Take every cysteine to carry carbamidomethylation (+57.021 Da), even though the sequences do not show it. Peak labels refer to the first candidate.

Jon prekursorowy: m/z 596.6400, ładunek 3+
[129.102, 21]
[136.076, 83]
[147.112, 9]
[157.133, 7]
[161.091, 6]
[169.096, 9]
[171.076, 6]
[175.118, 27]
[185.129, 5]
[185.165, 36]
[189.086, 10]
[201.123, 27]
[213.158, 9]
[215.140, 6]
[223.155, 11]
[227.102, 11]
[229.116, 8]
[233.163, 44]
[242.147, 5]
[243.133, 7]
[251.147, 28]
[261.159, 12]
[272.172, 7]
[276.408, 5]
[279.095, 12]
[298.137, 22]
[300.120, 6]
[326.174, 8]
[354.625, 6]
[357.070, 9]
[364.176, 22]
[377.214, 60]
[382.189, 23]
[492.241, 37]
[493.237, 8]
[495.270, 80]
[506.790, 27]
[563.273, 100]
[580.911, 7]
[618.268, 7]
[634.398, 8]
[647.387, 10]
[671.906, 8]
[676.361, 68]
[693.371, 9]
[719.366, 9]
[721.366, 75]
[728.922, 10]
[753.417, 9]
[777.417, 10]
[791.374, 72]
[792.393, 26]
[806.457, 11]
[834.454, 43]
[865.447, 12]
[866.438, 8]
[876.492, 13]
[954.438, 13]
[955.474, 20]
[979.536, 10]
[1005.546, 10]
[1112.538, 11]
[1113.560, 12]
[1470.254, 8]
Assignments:
175.118	y1 +R
377.214	y3 +TT
492.241	y4 +D
563.273	y5 +A
676.361	y6 +I
791.374	y7 +D
954.438	y8 +Y
251.147	b2 +HI
382.189	b3 +M
495.270	b4 +L
721.366	b6 +PE
834.454	b7 +L
1112.538	b9 +YD
364.176	b3-18
223.155	a2
693.371	a6
806.457	a7
157.133	internal IA-28
185.129	internal IA
201.123	internal DI-28
227.102	internal PE
229.116	internal DI
243.133	internal EL
279.095	internal YD
136.076	Imm-Y
Sequence: HIMLPELYDIADTTR (probable)
Precursor error: +3.2 ppm
Share of listed intensity explained: 64%
Cleavages seen: 11 of 14
Taxon: Saccharomyces cerevisiae
Residues whose order the peaks leave open: H1-I2, P5-E6

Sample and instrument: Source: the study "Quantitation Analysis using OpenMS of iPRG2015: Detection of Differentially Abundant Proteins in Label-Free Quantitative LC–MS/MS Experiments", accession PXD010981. Source species: Saccharomyces cerevisiae. The sample: strain: S288c (ATCC 204508); material: tryptic digest of whole cells with spiked-in protein digests; spike-in mixture: sample 1. Proteolytic enzyme: trypsin. The instrument in this experiment was Q Exactive; ions were fragmented by HCD.